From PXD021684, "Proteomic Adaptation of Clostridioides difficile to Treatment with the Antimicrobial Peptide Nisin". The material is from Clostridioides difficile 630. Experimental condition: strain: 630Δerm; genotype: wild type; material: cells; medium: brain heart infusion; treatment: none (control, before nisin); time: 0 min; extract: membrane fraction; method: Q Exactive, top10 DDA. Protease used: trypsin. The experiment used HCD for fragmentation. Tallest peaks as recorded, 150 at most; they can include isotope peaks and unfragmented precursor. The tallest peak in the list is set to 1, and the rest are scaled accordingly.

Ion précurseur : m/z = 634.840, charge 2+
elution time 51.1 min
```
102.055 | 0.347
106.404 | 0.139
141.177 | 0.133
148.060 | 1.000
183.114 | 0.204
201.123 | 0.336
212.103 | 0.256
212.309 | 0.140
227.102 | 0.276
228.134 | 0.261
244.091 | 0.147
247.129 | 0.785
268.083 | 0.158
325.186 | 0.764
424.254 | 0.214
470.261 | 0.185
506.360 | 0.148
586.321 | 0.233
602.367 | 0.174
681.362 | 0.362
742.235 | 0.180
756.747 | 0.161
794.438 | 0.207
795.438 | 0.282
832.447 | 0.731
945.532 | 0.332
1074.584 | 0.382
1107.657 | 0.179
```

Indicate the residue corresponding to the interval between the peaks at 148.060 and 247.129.
Delta = 99.069; match: valine (V) (residue mass 99.068).

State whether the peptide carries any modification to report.
No, none to report.

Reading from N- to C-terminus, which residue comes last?
The residue is glutamate (E).

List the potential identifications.
INIEPNIVEVE (confident)

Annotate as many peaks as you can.
imm E at 102.055; y1 at 148.060; b2 at 228.134; y2 at 247.129; int. PNI at 325.186; int. PNIV at 424.254; b4 at 470.261; b6 at 681.362; b7 at 794.438

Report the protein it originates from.
Exported protein (CD630_01110, Q18CJ9), residues 383 to 393.

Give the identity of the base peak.
Assignment for m/z 148.060: y1, i.e. the last residue (E), charge 1+.